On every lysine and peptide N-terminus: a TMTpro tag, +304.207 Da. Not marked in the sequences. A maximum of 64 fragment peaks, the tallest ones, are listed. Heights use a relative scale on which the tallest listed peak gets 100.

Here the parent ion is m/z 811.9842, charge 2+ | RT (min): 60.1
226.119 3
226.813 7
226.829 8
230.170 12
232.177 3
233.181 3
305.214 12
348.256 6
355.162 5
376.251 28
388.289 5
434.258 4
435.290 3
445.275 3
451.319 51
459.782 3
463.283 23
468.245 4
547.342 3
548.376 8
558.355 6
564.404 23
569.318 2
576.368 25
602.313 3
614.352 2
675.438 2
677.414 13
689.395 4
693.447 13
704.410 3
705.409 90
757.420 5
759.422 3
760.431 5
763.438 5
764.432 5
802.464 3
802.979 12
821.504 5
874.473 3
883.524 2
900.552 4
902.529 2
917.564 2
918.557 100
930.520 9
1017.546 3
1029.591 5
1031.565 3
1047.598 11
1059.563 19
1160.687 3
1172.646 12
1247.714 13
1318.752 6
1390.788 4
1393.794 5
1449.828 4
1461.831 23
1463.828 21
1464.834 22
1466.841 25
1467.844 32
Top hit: ASLEPQELK
Match probability: 0.99
PTMs: only the fixed ones
Theoretical neutral mass: 1621.9536 Da
Error: +0.1 ppm
Cleavages seen: 8 of 8
From protein: Putative N-acetylneuraminic acid synthetase (neuB, Q6MMF1)
Position in protein: 262-270
Protein's organism: Bdellovibrio bacteriovorus
Peak assignments: [(226.119, "int. PQ"), (305.214, "tag ion"), (348.256, "a1"), (355.162, "int. EPQ"), (376.251, "b1"), (435.290, "a2"), (445.275, "b2-18"), (451.319, "y1"), (459.782, "y5^2"), (463.283, "b2"), (468.245, "int. LEPQ"), (548.376, "a3"), (558.355, "b3-18"), (564.404, "y2"), (576.368, "b3"), (675.438, "y3-18"), (677.414, "a4"), (693.447, "y3"), (705.409, "b4"), (802.464, "b5"), (802.979, "precursor-18^2"), (821.504, "y4"), (900.552, "y5-18"), (902.529, "a6"), (918.557, "y5"), (930.520, "b6"), (1029.591, "y6-18"), (1031.565, "a7"), (1047.598, "y6"), (1059.563, "b7"), (1160.687, "y7"), (1172.646, "b8"), (1247.714, "y8")]

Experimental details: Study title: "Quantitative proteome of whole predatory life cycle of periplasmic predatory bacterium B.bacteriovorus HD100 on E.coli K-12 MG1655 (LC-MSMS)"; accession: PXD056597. In terms of species, the sample is from Bdellovibrio bacteriovorus HD100. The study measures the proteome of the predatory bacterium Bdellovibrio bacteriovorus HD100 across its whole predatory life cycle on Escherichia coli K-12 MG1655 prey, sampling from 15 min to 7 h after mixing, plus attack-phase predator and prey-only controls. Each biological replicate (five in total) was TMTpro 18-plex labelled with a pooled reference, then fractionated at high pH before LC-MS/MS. Sample conditions: strain: HD100 and K-12 MG1655; material: cell pellet; genotype: wild type; medium: Ca/HEPES buffer. Proteolysis: trypsin. Instrument = Orbitrap Fusion Lumos.